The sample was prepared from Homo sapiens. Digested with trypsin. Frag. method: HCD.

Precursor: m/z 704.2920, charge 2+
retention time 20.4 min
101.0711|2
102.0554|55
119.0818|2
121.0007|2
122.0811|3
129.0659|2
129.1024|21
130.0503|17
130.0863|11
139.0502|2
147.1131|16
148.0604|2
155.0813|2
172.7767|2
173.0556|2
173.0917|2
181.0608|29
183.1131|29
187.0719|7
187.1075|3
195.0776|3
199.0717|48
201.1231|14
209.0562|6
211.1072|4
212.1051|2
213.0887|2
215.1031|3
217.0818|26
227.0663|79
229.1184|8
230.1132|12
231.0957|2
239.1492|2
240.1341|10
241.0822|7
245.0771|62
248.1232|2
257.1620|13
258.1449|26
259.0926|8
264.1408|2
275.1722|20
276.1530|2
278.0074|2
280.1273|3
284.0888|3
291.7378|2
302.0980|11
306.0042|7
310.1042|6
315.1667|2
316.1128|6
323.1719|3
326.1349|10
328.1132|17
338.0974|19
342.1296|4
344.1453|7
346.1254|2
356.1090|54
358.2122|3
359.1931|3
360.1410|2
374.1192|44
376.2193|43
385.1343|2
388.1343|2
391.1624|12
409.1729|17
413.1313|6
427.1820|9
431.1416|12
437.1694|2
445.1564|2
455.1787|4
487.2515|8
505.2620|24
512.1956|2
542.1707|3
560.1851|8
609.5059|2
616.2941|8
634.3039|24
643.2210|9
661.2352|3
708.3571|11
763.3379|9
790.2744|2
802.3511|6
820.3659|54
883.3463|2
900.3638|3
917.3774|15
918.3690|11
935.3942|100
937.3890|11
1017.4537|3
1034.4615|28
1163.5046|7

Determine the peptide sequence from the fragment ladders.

At charge 2+, a precursor m/z of 704.2920 gives a neutral mass of 1406.569 Da.

y fragments, read from the C-terminus, starting with one water and one proton (19.018):
y1 147.1131: +128.0953 = K
y2 275.1722: +128.0591 = Q
y3 376.2193: +101.0471 = T
y4 505.2620: +129.0427 = perhaps E
y5 634.3039: +129.0419 = E
y ion 820.3659: +186.0620 = possibly W, or A + D, or E + G (order not shown)
y ion 935.3942: +115.0283 = D
y ion 1034.4615: +99.0673 = V
y ion 1163.5046: +129.0431 = E
Final y -> MH+: 244.07 = possibly D + E, or M(+15.99) + P (order not shown)

In the b series, reading runs from the N-terminus and begins at a proton (1.007):
b2 245.0771: +244.0698 = possibly D + E, or M(+15.99) + P (order not shown)
b3 374.1192: +129.0421 = E

Partial sequence: [244.0698 Da]EVD[186.0620 Da]E[129.0427 Da]TQK.

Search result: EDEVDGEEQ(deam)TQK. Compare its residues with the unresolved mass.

244.0698: ED, 244.070 by calculation
186.0620: GE, 186.064 by calculation
129.0427: Q(deam), 129.043 by calculation
Calculated mass 1406.569 Da; observed 1406.569 Da.

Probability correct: 99%
Peak identities: 147.11 is y1; 275.17 is y2; 376.22 is y3; 505.26 is y4; 634.30 is y5; 820.37 is y7; 935.39 is y8; 1034.46 is y9; 1163.50 is y10; 245.08 is b2; 374.12 is b3; 129.10 is y1-H2O; 130.09 is y1-NH3; 257.16 is y2-H2O; 258.14 is y2-NH3; 358.21 is y3-H2O; 359.19 is y3-NH3; 487.25 is y4-H2O; 616.29 is y5-H2O; 802.35 is y7-H2O; 917.38 is y8-H2O; 918.37 is y8-NH3; 227.07 is b2-H2O; 356.11 is b3-H2O; 455.18 is b4-H2O; 102.06 is a1; 217.08 is a2; 346.13 is a3; 173.06 is internal DG; 187.07 is internal GE; 187.11 is internal VD-CO; 201.12 is internal EV-CO; 211.11 is internal EV-H2O; 212.11 is internal TQ-H2O; 213.09 is internal Q(deam)T-H2O; 215.10 is internal VD; 229.12 is internal EV; 230.11 is internal TQ; 231.10 is internal Q(deam)T; 241.08 is internal EE-H2O; 259.09 is internal EE; 284.09 is internal DGE-H2O; 302.10 is internal DGE; 316.11 is internal GEE; 326.13 is internal DEV-H2O; 342.13 is internal EQ(deam)T-H2O; 344.15 is internal DEV; 360.14 is internal EQ(deam)T; 388.13 is internal EEQ(deam); 431.14 is internal DGEE; 445.16 is internal GEEQ(deam); 101.07 is Imm-Q